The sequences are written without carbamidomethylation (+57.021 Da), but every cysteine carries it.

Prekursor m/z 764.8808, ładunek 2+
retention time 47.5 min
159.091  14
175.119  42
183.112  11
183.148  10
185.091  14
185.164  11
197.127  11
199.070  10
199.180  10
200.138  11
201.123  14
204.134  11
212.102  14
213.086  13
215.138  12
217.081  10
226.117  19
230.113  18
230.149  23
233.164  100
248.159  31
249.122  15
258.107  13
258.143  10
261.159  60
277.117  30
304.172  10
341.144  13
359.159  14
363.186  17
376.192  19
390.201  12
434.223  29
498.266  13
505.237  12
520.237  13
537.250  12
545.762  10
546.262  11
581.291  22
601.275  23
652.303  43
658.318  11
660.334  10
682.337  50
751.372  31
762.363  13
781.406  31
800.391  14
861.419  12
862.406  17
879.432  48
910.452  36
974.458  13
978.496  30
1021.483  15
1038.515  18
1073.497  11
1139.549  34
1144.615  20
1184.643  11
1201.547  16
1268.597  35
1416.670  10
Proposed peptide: IFETQEVTFADTK
Posterior probability: 0.99
Calculated monoisotopic mass: 1527.7457 Da; Mass error: +0.9 ppm; Intensity explained: 39%; Order taken from the database: I1-F2, T12-K13
Fragment matches:
248.159,y2
363.186,y3
434.223,y4
581.291,y5
682.337,y6
781.406,y7
910.452,y8
1038.515,y9
1139.549,y10
1268.597,y11
261.159,b2
390.201,b3
230.149,y2-H2O
1021.483,y9-NH3
233.164,a2

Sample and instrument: Taxon: Phaeodactylum tricornutum. Experimental condition: material: cells. The digest was prepared with trypsin. These spectra were measured on Q Exactive Plus.